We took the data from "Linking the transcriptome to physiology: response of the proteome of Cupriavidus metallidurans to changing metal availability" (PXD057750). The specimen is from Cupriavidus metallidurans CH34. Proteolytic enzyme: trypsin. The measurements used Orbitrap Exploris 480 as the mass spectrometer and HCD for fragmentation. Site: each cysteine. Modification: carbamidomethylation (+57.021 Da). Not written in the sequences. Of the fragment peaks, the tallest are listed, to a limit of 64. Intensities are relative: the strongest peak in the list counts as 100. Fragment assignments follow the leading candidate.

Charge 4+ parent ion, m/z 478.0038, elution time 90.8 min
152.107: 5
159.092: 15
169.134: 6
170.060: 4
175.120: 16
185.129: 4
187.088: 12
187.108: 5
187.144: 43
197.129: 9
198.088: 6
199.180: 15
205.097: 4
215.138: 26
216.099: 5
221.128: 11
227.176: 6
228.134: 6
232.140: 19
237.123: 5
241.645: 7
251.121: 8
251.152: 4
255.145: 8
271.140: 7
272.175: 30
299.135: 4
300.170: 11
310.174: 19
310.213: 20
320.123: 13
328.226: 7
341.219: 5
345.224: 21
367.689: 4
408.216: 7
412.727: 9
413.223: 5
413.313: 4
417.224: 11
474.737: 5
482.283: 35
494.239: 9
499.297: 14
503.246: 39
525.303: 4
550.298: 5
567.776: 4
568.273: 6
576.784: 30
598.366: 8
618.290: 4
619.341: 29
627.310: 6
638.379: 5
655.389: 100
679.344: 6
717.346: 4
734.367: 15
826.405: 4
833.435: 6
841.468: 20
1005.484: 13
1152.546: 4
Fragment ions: y(1) +R at 175.120, y(2) +G at 232.140, y(3) +L at 345.224, y(4) +H at 482.283, y(4)++ at 241.645, y(5) +H at 619.341, y(5)++ at 310.174, y(6) +D at 734.367, y(6)++ at 367.689, y(7) +V at 833.435, y(7)++ at 417.224, y(8)++ +D at 474.737, y(9) +G at 1005.484, y(9)++ at 503.246, y(10) +F at 1152.546, y(10)++ at 576.784, y(11)++ +T at 627.310, b(2) +LT at 215.138, b(3) +L at 328.226, y(6)-NH3 at 717.346, y(7)-H2O++ at 408.216, y(9)-H2O++ at 494.239, y(10)-H2O++ at 567.776, y(10)-NH3++ at 568.273, y(11)-H2O++ at 618.290, b(2)-H2O at 197.129, b(3)-H2O at 310.213, b(6)-H2O at 638.379, a(2) at 187.144, int. NT-H2O at 198.088, int. LI-CO at 199.180, int. FG at 205.097, int. NT at 216.099, int. LI at 227.176, int. IN at 228.134, int. HL at 251.152, int. FGD at 320.123, int. LIN at 341.219
Rank 1: LTLINTTFGDVDHHLGR - 99%
PTMs: none
Calculated monoisotopic mass: 1907.9854 Da
Precursor mass error: +0.4 ppm
Bond coverage: 13 of 16
Protein's organism: Cupriavidus metallidurans
Precursor neutral mass: 1907.986 Da
Residues whose order the peaks leave open: L1-T2, I4-T6
Probable second peptide in the scan: LWGVNLPR (2+, m/z 477.78): b(2) at 300.170, y(4) at 499.297, y(5) at 598.366, y(6) at 655.389, y(7) at 841.468